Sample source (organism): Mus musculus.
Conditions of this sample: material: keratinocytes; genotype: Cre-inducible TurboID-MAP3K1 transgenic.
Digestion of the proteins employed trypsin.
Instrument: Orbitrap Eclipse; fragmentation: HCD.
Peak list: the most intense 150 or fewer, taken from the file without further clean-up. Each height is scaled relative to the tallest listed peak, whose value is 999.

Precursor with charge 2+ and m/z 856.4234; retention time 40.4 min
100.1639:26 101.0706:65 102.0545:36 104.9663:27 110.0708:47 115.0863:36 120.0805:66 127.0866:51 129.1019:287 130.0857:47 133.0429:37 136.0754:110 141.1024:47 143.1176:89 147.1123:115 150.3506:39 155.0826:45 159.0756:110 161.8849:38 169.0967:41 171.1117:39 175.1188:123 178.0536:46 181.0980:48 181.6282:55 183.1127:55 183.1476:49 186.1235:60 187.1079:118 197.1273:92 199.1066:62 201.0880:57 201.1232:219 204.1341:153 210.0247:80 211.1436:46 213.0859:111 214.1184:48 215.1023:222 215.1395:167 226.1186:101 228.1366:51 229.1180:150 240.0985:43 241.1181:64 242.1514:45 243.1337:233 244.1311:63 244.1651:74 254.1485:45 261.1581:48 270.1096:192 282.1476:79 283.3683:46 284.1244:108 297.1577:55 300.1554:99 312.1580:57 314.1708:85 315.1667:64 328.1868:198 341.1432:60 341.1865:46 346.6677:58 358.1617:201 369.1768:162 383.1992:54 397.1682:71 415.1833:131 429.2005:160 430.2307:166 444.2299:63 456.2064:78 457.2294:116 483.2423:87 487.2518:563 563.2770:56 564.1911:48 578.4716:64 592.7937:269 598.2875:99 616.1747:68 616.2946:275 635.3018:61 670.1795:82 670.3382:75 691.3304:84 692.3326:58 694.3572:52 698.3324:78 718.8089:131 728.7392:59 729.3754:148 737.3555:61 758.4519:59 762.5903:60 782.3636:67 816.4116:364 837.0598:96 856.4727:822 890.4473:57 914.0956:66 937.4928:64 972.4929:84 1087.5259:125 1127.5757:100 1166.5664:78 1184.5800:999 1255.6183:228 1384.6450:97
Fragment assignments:
147.1123: y1+
204.1341: y2+
430.2307: y4+
487.2518: y5+
616.2946: y6+
729.3754: y7+
816.4116: y8+
1087.5259: y10+
1184.5800: y11+
592.7937: y11++
1255.6183: y12+
215.1023: b2+
328.1868: b3+
457.2294: b4+
129.1019: y1-H2O+
130.0857: y1-NH3+
186.1235: y2-H2O+
315.1667: y3-H2O+
598.2875: y6-H2O+
1166.5664: y11-H2O+
187.1079: a2+
127.0866: internal GP-CO
141.1024: internal AP-CO
155.0826: internal GP
169.0967: internal AP
183.1127: internal SI-H2O
201.0880: internal EA
201.1232: internal SI
215.1395: internal IE-CO
229.1180: internal DI
243.1337: internal IE
270.1096: internal PD(+57.02)
282.1476: internal IEG-H2O
284.1244: internal EGP
300.1554: internal IEG
314.1708: internal IEA
341.1432: internal APD(+57.02)
358.1617: internal DIE
369.1768: internal PD(+57.02)V
429.2005: internal DIEA
456.2064: internal PD(+57.02)VS
698.3324: internal PD(+57.02)VSIE
102.0545: immonium E
Peptide call: VDIEAPD(+57.02)VSIEGPEGK (favoured, 65%)
Measured neutral mass: 1710.832 Da